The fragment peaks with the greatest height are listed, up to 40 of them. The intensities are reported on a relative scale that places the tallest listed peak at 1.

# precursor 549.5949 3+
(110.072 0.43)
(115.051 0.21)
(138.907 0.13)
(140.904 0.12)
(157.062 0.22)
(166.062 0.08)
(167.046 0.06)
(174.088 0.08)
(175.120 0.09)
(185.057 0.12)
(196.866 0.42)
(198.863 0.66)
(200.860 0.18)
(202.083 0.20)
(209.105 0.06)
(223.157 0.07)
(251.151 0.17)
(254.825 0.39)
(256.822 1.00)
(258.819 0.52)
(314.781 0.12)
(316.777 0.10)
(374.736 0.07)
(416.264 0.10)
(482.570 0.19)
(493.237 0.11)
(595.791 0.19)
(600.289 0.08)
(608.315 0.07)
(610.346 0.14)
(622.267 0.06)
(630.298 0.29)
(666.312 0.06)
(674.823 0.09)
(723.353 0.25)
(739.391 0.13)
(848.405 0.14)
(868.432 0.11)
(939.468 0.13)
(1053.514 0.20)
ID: SNPSAHNAEEGHQLR
How sure: almost certain
Formula: C66H103N25O25 | Theoretical neutral mass: 1645.7557 Da | Measured neutral mass: 1645.763 Da | Residues the ladder does not order: S1-N2, S4-A5, G11-H12, Q13-L14
Matched peaks:
175.120,y1
416.264,y3
610.346,y5
739.391,y6
868.432,y7
939.468,y8
1053.514,y9
595.791,y10^2
674.823,y12^2
723.353,y13^2
482.570,y13^3
202.083,b2
666.312,y12-NH3^2
185.057,b2-NH3
174.088,a2
110.072,imm H

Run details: Organism(s): Candida albicans. Recorded for this sample: material: isolated mitochondria; extract: FASP trypsin digest. The digestion used trypsin. The measurements used LTQ Orbitrap Elite as the mass spectrometer and HCD for fragmentation.